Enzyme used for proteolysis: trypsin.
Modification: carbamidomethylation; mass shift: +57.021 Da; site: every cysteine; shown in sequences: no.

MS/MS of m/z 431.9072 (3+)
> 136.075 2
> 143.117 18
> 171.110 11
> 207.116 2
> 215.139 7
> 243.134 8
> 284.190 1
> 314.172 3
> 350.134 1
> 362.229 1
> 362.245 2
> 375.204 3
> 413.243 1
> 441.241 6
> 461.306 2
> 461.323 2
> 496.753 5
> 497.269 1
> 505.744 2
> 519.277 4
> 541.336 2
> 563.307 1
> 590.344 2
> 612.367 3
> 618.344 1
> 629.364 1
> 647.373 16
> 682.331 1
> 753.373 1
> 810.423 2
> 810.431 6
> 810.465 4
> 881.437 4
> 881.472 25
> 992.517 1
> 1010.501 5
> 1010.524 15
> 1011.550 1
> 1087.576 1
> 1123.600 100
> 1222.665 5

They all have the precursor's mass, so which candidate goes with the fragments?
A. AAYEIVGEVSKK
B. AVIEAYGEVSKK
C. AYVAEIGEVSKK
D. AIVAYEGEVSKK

Answer: B
b and y ions that find a matching peak: 5 for A, 12 for B, 5 for C and 6 for D.

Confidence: confident, 99%
Fragment matches: 136.08: imm. Y | 143.12: a2 | 171.11: b2 | 215.14: int IE-CO | 243.13: int IE | 314.17: int IEA | 350.13: int YGE | 362.25: y3 | 375.20: y10 3+ | 413.24: b4 | 441.24: y8 2+ | 461.31: y4 | 496.75: y9-H2O 2+ | 590.34: y5 | 629.36: y6-H2O | 647.37: y6 | 810.43: y7 | 881.47: y8 | 992.52: y9-H2O | 1010.52: y9 | 1123.60: y10 | 1222.67: y11